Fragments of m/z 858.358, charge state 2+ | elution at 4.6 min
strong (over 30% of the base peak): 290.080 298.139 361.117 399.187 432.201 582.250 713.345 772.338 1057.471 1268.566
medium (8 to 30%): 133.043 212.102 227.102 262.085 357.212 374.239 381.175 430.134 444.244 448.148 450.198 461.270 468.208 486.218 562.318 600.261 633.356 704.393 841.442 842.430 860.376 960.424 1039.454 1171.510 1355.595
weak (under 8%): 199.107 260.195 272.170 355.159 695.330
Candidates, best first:
1. C[Carbamidomethyl]EASPNPTSPQDC[Carbamidomethyl]PR, 99%
Elemental formula: C67H106N22O27S2
Calculated mass: 1714.7039 Da
Matched intensity: 49%
Backbone bonds with an ion: 9 of 14
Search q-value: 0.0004
Ion assignments: 133.04 is a1 | 199.11 is int(PT) | 212.10 is int(PN) | 262.09 is a2 | 272.17 is y2 | 290.08 is b2 | 361.12 is b3 | 430.13 is b4-H2O | 432.20 is y3 | 448.15 is b4 | 772.34 is y6 | 960.42 is y8 | 1039.45 is y9-H2O | 1057.47 is y9 | 1171.51 is y10 | 1268.57 is y11 | 1355.60 is y12

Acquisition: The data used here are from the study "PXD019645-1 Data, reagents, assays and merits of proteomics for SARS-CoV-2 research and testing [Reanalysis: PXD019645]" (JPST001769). Digestion of the proteins employed trypsin. What were the spectra measured on? Orbitrap Fusion Lumos.